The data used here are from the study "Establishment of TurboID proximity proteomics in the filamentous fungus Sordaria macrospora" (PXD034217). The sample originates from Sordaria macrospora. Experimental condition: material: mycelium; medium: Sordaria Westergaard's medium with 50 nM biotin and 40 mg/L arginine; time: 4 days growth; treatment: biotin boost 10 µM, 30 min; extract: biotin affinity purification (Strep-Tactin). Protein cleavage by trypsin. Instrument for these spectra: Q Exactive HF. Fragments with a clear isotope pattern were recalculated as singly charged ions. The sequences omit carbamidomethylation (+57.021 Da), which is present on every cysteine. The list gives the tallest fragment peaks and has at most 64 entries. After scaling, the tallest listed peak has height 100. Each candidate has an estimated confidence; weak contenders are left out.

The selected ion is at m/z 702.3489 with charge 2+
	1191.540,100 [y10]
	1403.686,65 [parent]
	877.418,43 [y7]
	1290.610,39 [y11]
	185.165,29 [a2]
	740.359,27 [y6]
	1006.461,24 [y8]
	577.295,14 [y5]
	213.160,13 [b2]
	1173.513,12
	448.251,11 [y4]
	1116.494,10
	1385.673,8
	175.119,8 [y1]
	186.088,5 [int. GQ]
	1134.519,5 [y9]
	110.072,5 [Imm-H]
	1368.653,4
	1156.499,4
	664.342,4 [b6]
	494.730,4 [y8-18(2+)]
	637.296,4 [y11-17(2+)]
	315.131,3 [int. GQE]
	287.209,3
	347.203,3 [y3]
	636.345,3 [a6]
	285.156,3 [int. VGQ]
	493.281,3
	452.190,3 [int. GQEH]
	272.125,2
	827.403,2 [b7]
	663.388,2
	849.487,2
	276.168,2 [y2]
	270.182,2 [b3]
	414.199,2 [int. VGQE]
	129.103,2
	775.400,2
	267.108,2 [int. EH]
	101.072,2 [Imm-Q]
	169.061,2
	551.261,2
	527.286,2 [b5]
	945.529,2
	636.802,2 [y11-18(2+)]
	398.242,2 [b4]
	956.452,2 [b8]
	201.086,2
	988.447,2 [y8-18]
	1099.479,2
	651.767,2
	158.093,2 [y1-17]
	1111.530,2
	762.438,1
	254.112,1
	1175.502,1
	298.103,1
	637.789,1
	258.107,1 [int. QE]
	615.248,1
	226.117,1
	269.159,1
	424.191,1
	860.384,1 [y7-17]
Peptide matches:
1. IVGQEHYETATR, probability 99%
Elemental formula: C60H94N18O21
Theoretical neutral mass: 1402.6841 Da
Mass error: -0.6 ppm
Explained intensity: 84%
Bonds covered: 11 of 11